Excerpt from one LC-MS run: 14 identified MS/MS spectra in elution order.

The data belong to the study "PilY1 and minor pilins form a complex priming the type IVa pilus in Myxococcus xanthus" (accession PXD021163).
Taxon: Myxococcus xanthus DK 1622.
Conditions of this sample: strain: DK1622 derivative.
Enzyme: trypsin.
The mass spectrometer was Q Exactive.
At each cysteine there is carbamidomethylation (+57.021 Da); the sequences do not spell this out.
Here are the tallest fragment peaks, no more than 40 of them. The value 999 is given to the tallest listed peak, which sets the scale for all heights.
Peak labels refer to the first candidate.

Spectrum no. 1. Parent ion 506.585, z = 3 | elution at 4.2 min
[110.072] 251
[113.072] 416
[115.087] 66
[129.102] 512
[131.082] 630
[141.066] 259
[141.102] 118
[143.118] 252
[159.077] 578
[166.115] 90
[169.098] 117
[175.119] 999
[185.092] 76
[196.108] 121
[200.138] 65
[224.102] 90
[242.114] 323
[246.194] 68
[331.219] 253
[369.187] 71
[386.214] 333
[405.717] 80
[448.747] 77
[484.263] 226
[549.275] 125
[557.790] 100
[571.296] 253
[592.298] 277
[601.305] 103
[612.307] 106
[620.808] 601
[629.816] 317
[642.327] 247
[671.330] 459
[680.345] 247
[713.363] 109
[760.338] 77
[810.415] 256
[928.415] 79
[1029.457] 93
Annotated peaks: 175.119: y1 +R; 331.219: y2 +R; 166.115: y2^2; 557.790: y10^2; 601.305: y11^2 +S; 629.816: y12^2 +G; 680.345: y13^2 +T; 159.077: b2 +GT; 448.747: y8-H2O^2; 484.263: y9-H2O^2; 549.275: y10-NH3^2; 592.298: y11-H2O^2; 620.808: y12-H2O^2; 671.330: y13-H2O^2; 141.066: b2-H2O; 242.114: b3-H2O; 131.082: a2; 185.092: int(PS)
Suggested sequence: GTTGSEAGARPSDRR
Confidence: 0.90
Cleavages seen: 6 of 14
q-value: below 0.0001
Taxon: Myxococcus xanthus

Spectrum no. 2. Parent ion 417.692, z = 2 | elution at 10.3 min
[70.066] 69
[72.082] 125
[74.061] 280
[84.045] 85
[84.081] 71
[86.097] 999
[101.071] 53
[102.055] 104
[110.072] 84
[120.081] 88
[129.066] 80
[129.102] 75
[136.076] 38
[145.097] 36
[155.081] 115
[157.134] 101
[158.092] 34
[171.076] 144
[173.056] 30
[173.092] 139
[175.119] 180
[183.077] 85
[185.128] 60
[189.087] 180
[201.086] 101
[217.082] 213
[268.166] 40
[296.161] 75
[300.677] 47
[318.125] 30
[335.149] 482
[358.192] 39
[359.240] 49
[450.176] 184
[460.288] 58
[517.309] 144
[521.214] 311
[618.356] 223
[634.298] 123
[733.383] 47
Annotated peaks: 175.119: y1 +R; 335.149: y2 +C; 450.176: y3 +D; 521.214: y4 +A; 634.298: y5 +L; 201.086: b2 +EA; 158.092: y1-NH3; 318.125: y2-NH3; 183.077: b2-H2O; 296.161: b3-H2O; 102.055: a1; 173.092: a2; 157.134: int(AL-CO); 185.128: int(AL); 84.045: E-H2O immonium; 86.097: L/I immonium
Suggested sequence: EALADCR
Confidence: 0.99
Cleavages seen: 5 of 6
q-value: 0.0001
Taxon: Myxococcus xanthus

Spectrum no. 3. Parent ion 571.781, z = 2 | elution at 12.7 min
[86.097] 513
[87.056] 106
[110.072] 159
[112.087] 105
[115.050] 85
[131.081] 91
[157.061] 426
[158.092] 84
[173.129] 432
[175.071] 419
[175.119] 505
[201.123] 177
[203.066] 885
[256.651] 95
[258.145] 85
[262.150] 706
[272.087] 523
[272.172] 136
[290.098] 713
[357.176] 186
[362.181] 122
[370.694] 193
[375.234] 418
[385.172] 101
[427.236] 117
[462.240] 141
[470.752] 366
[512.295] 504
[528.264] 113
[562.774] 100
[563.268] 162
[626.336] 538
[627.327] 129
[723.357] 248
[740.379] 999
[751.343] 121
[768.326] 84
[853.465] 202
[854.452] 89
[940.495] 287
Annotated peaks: 175.119: y1 +R; 262.150: y2 +S; 375.234: y3 +L; 512.295: y4 +H; 626.336: y5 +N; 740.379: y6 +N; 370.694: y6^2; 853.465: y7 +L; 427.236: y7^2; 940.495: y8 +S; 470.752: y8^2; 528.264: y9^2 +D; 203.066: b2 +SD; 290.098: b3 +S; 768.326: b7; 158.092: y1-NH3; 723.357: y6-NH3; 362.181: y6-NH3^2; 462.240: y8-NH3^2; 272.087: b3-H2O; 385.172: b4-H2O; 175.071: a2; 562.774: p-H2O^2; 563.268: p-NH3^2; 173.129: int(SL-CO); 201.123: int(SL); 86.097: L/I immonium; 87.056: N immonium; 110.072: H immonium; 112.087: R-NH3 immonium
Suggested sequence: SDSLNNHLSR
Confidence: 0.99
Cleavages seen: 9 of 9
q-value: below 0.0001
Taxon: Myxococcus xanthus

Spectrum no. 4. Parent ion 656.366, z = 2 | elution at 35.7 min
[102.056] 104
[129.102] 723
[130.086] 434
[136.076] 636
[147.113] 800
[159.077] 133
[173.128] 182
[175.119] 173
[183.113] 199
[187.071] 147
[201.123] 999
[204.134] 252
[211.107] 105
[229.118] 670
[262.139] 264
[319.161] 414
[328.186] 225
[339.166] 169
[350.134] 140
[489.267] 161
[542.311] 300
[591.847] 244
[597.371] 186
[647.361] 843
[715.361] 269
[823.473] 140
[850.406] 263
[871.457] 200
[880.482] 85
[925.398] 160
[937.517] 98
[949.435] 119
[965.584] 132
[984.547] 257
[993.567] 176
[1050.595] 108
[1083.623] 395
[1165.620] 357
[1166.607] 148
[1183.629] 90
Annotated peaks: 147.113: y1 +K; 262.139: y2 +D; 319.161: y3 +G; 489.267: y5 +GL; 715.361: y7 +PE; 871.457: y8 +R; 984.547: y9 +I; 1083.623: y10 +V; 542.311: y10^2; 591.847: y11^2 +V; 229.118: b2 +EV; 328.186: b3 +V; 597.371: b5 +IR; 823.473: b7 +PE; 880.482: b8 +G; 993.567: b9 +L; 1050.595: b10 +G; 1165.620: b11 +D; 129.102: y1-H2O; 130.086: y1-NH3; 211.107: b2-H2O; 102.056: a1; 201.123: a2; 647.361: p-H2O^2; 159.077: int(EG-CO); 187.071: int(EG)
Suggested sequence: EVVIRPEGLGDK
Confidence: 0.99
Cleavages seen: 10 of 11
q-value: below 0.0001
Taxon: Myxococcus xanthus

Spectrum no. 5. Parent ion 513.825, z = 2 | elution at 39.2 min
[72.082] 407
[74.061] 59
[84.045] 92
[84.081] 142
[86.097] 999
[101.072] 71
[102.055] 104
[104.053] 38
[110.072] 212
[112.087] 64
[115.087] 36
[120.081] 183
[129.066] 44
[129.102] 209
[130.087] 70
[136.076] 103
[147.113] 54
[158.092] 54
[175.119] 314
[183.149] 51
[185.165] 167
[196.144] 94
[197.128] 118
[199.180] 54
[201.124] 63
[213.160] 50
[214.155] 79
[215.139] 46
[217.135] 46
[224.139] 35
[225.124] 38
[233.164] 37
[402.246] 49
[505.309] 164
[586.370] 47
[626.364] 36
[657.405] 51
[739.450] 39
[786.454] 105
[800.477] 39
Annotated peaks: 175.119: y1 +R; 626.364: b5; 739.450: b6 +L; 158.092: y1-NH3; 505.309: p-NH3^2; 185.165: int(LV-CO); 213.160: int(LV); 72.082: V immonium; 84.045: E-H2O immonium; 86.097: L/I immonium; 101.072: Q immonium; 102.055: E immonium; 112.087: R-NH3 immonium
Suggested sequence: RLVEQLLR
Confidence: 0.90
Cleavages seen: 3 of 7
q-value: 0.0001
Taxon: Myxococcus xanthus

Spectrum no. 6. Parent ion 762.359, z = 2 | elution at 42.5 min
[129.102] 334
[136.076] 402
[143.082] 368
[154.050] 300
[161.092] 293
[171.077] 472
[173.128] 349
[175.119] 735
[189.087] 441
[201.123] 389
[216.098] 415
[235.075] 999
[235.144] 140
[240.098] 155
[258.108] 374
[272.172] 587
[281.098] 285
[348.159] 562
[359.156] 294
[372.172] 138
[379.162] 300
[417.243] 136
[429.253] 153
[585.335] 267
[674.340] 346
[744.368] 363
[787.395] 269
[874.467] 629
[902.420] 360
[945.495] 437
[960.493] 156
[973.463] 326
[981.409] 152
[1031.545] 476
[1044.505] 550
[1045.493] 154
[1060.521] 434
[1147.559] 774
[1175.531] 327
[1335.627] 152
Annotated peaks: 175.119: y1 +R; 417.243: y3 +LE; 674.340: y6 +AAD; 874.467: y8 +LS; 945.495: y9 +A; 1060.521: y10 +D; 1147.559: y11 +S; 1335.627: y13 +ST; 189.087: b2 +ST; 171.077: b2-H2O; 258.108: b3-H2O; 359.156: b4-H2O; 161.092: a2
Suggested sequence: STSTSDALSAADLER
Confidence: 0.99
Cleavages seen: 8 of 14
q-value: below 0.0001
Taxon: Myxococcus xanthus

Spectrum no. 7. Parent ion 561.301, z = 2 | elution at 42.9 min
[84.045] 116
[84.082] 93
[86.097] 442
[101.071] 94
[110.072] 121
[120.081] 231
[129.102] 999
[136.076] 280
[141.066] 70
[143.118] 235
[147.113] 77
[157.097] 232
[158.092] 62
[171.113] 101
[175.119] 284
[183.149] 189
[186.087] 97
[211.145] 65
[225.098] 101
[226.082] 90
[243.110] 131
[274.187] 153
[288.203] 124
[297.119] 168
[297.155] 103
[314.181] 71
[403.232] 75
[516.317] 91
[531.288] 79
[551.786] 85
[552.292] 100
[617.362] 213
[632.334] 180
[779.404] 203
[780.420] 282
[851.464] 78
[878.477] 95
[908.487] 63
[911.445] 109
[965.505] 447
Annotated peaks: 175.119: y1 +R; 274.187: y2 +V; 403.232: y3 +E; 516.317: y4 +L; 617.362: y5 +T; 780.420: y6 +Y; 851.464: y7 +A; 908.487: y8 +G; 965.505: y9 +G; 157.097: b2 +GV; 158.092: y1-NH3; 129.102: a2; 552.292: p-H2O^2; 186.087: int(GGA); 84.045: E-H2O immonium; 86.097: L/I immonium; 136.076: Y immonium
Suggested sequence: GVGGAYTLEVR
Confidence: 0.99
Cleavages seen: 9 of 10
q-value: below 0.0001
Taxon: Myxococcus xanthus

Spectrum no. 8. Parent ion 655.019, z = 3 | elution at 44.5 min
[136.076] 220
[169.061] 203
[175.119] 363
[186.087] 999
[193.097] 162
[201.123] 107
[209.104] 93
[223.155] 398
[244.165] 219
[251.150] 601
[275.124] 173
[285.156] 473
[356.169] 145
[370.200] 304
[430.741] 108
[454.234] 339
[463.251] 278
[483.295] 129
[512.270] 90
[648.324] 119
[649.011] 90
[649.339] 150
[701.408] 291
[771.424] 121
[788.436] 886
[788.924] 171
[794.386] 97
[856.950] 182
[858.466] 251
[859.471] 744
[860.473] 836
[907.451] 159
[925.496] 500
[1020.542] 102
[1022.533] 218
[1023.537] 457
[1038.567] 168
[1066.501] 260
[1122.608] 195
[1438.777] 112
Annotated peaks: 175.119: y1 +R; 701.408: y6; 788.436: y7 +S; 925.496: y8 +H; 463.251: y8^2; 1438.777: y13; 856.950: y15^2 +HH; 251.150: b2 +HL; 356.169: b6^2; 1122.608: y10-NH3; 370.200: b3-H2O; 907.451: b8-H2O; 454.234: b8-H2O^2; 1020.542: b9-H2O; 223.155: a2; 649.011: p-H2O^3; 649.339: p-NH3^3; 209.104: int(HA); 275.124: int(HH)
Suggested sequence: HLHHADITIHSGAWVLR
Confidence: 0.90
Cleavages seen: 7 of 16
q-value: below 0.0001
Taxon: Myxococcus xanthus

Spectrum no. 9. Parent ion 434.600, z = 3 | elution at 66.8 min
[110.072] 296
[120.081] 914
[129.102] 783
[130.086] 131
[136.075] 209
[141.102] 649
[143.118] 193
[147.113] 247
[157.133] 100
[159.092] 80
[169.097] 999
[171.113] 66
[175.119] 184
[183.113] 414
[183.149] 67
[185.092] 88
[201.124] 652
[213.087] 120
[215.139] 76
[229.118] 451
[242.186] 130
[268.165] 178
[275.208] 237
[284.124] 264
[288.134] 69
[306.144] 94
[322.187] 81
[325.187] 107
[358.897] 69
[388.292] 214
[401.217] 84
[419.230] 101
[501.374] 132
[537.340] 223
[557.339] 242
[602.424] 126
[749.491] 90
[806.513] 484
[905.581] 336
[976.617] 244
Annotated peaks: 147.113: y1 +K; 275.208: y2 +K; 388.292: y3 +L; 501.374: y4 +L; 602.424: y5 +T; 749.491: y6 +F; 806.513: y7 +G; 905.581: y8 +V; 976.617: y9 +A; 537.340: y10^2 +P; 229.118: b2 +ID; 129.102: y1-H2O; 130.086: y1-NH3; 201.124: a2; 141.102: int(PA-CO); 143.118: int(AV-CO); 169.097: int(PA); 171.113: int(AV); 185.092: int(DP-CO); 213.087: int(DP); 215.139: int(TL); 242.186: int(LK); 268.165: int(PAV); 284.124: int(DPA); 288.134: int(GFT-H2O); 306.144: int(GFT); 325.187: int(PAVG); 419.230: int(GFTL); 120.081: F immonium
Suggested sequence: IDPAVGFTLLKK
Confidence: 0.99
Cleavages seen: 10 of 11
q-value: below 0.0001
Taxon: Myxococcus xanthus

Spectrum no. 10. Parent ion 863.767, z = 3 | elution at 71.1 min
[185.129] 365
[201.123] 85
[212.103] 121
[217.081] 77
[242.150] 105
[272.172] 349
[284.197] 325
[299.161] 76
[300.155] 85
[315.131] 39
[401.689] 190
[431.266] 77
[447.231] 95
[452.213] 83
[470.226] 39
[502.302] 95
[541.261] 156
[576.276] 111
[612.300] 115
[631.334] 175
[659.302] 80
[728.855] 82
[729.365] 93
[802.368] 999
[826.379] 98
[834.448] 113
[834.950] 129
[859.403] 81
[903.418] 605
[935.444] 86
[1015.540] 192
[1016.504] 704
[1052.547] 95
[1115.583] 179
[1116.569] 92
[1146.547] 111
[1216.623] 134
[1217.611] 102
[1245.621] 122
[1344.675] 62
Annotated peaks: 447.231: y4; 576.276: y5 +E; 802.368: y7 +PE; 401.689: y7^2; 903.418: y8 +T; 452.213: y8^2; 1016.504: y9 +L; 1115.583: y10 +V; 1216.623: y11 +T; 1344.675: y12 +Q; 185.129: b2 +AL; 284.197: b3 +V; 431.266: b4 +F; 502.302: b5 +A; 1146.547: b11; 1245.621: b12 +V; 1217.611: a12; 201.123: int(TV); 315.131: int(EGQ)
Suggested sequence: ALVFAEGQSQDVQTVLTPEEQGSR
Confidence: 0.99
Cleavages seen: 13 of 23
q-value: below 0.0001
Taxon: Myxococcus xanthus

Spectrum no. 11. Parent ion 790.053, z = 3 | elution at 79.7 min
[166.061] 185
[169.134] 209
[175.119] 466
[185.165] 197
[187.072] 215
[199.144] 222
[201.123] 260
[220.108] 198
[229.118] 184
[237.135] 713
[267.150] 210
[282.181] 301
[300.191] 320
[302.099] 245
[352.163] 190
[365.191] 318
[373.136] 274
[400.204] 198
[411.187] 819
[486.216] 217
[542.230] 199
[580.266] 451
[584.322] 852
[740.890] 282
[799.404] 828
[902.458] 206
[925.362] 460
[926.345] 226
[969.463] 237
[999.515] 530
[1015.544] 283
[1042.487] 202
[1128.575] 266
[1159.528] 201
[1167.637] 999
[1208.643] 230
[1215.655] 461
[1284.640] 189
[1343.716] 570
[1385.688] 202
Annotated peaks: 175.119: y1 +R; 799.404: y8; 400.204: y8^2; 1042.487: y11 +GAD; 1385.688: y14 +PVF; 187.072: b2 +DA; 302.099: b3 +D; 373.136: b4 +A; 486.216: b5 +L; 282.181: int(LVS-H2O); 300.191: int(LVS)
Suggested sequence: DADALVSPDVPVFGADPQAEGAAR
Confidence: 0.90
Cleavages seen: 8 of 23
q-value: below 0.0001
Taxon: Myxococcus xanthus

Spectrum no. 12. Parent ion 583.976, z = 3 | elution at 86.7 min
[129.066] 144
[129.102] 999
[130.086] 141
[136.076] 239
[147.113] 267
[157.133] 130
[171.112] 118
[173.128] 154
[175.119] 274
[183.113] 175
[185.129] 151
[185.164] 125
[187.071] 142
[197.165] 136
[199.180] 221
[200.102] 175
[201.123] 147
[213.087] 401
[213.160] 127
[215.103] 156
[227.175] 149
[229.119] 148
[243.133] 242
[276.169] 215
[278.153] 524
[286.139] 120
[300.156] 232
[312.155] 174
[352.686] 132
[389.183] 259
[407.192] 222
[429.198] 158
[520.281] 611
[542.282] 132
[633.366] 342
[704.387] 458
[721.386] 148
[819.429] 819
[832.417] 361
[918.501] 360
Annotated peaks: 147.113: y1 +K; 278.153: y2 +M; 407.192: y3 +E; 520.281: y4 +L; 633.366: y5 +I; 819.429: y7 +DA; 918.501: y8 +V; 276.169: b2 +FK; 352.686: b6^2; 832.417: b7 +Q; 129.102: y1-H2O; 130.086: y1-NH3; 389.183: y3-H2O; 157.133: int(AI-CO); 185.129: int(AI); 187.071: int(DA); 199.180: int(IL-CO); 200.102: int(AQ); 201.123: int(LD-CO); 215.103: int(VD); 227.175: int(IL); 229.119: int(LD); 243.133: int(LE); 286.139: int(VDA); 300.156: int(DAI); 429.198: int(LDEA)
Suggested sequence: FKLDEAQVDAILEMK
Confidence: 0.99
Cleavages seen: 9 of 14
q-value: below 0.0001
Taxon: Myxococcus xanthus

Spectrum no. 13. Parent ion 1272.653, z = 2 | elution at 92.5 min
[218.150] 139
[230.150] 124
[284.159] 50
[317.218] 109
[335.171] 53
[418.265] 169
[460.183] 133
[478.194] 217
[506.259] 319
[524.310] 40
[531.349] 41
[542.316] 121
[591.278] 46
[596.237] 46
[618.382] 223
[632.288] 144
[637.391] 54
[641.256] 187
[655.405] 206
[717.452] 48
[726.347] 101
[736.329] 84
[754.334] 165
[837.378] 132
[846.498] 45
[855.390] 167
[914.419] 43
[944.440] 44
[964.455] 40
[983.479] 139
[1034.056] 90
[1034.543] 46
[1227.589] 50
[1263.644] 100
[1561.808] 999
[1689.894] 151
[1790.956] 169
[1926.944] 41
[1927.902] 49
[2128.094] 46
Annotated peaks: 218.150: y2 +AK; 317.218: y3 +V; 418.265: y4 +T; 531.349: y5 +L; 618.382: y6 +S; 717.452: y7 +V; 846.498: y8 +E; 1561.808: y14; 1689.894: y15 +K; 1790.956: y16 +T; 1034.056: y18^2 +YL; 478.194: b5; 641.256: b6 +Y; 754.334: b7 +L; 855.390: b8 +T; 983.479: b9 +K; 1227.589: b11 +PF; 914.419: b16^2; 460.183: b5-H2O; 736.329: b7-H2O; 837.378: b8-H2O; 726.347: a7; 1263.644: p-H2O^2; 230.150: int(TK)
Suggested sequence: AGAYDYLTKPFENIDEVSLTVAK
Confidence: 0.99
Cleavages seen: 13 of 22
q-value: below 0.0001
Taxon: Myxococcus xanthus

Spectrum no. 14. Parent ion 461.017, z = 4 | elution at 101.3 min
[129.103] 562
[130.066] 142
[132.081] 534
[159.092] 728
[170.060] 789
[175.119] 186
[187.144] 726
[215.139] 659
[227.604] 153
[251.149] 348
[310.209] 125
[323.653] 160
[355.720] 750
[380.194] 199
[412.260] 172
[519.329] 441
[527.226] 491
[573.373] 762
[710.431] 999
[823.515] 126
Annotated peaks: 175.119: y1 +R; 573.373: y5; 710.431: y6 +H; 355.720: y6^2; 823.515: y7 +I; 412.260: y7^2; 519.329: y9^2 +TL; 527.226: b4-NH3; 187.144: int(LT-CO); 215.139: int(LT); 251.149: int(IH); 159.092: W immonium
Suggested sequence: WDKNFLTLIHLTLAR
Confidence: 0.90
Cleavages seen: 5 of 14
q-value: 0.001
Taxon: Myxococcus xanthus